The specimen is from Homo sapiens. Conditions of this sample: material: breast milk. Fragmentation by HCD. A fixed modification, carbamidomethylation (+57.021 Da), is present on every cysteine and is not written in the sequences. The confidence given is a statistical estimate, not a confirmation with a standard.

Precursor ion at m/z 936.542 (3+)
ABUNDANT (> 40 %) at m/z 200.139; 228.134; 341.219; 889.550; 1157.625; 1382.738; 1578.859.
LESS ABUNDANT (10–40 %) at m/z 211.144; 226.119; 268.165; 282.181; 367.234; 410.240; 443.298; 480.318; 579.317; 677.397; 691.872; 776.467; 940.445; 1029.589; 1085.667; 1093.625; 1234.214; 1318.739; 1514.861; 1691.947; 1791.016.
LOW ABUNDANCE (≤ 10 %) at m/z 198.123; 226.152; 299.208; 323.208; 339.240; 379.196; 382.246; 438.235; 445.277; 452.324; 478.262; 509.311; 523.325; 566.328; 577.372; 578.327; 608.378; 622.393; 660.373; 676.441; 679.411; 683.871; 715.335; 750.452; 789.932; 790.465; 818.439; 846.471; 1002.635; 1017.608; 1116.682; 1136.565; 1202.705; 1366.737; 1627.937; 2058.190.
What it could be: {"NILPLAQPAVVLPVPQPEIM[Oxidation]EVPKAK": "highly likely, 90%"}
Modified residues: oxidation on M20 | Taxon: Homo sapiens | Observed mass: 2806.604 Da | Order not shown by the fragments: N1-I2, P4-A6, P8-V10, P13-V14, P15-Q16, P17-I19, M20-V22, P23-K26
Peak labels: [(443.298, "y4"), (818.439, "y7"), (1157.625, "y10"), (579.317, "y10 2+"), (1382.738, "y12"), (691.872, "y12 2+"), (1578.859, "y14"), (789.932, "y14 2+"), (1691.947, "y15"), (846.471, "y15 2+"), (1791.016, "y16"), (1029.589, "y19 2+"), (1093.625, "y20 2+"), (1234.214, "y23 2+"), (228.134, "b2"), (341.219, "b3"), (622.393, "b6"), (750.452, "b7"), (1017.608, "b10"), (1116.682, "b11"), (1318.739, "y12-CH4SO"), (1514.861, "y14-CH4SO"), (1627.937, "y15-CH4SO"), (323.208, "b3-H2O"), (200.139, "a2"), (198.123, "int. QP-CO"), (211.144, "int. LP"), (226.119, "int. QP"), (268.165, "int. PAV"), (282.181, "int. PLA"), (367.234, "int. PAVV"), (410.240, "int. PLAQ"), (480.318, "int. PAVVL"), (577.372, "int. PAVVLP"), (578.327, "int. PLAQPA"), (715.335, "int. PEIM[Oxidation]EV")]